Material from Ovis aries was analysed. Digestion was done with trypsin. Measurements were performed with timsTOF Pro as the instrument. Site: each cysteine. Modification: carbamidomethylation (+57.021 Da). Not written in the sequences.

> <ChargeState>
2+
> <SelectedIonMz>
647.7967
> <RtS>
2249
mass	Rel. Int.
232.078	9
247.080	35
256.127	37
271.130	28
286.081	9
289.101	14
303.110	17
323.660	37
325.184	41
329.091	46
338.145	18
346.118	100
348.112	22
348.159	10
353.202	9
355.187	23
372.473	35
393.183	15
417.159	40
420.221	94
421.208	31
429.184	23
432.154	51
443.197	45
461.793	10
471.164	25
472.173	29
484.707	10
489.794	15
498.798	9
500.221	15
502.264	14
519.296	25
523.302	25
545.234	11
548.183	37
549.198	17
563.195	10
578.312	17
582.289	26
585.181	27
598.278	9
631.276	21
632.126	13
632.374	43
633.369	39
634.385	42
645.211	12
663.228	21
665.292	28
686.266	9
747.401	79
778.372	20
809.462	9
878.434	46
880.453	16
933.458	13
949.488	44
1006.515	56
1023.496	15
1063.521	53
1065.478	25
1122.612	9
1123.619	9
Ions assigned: b4 346.118, y4 420.221, y7 747.401, y10 1006.515, y11 1063.521, y8 878.434, y9 949.488, y6 632.374, b5 417.159, y5 519.296, b7 663.228, y5-NH3 502.264, b3 289.101, b7-H2O 645.211, b2 232.078
Best hit: [+43.0058]-GMGGAMDLVSSAR [highly likely, 90%]
Modifications: carbamylation on the N-terminus; Bond coverage: 8 of 12; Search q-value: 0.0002; Observed mass: 1293.579 Da; Residues the ladder does not order: G1-M2, S10-R13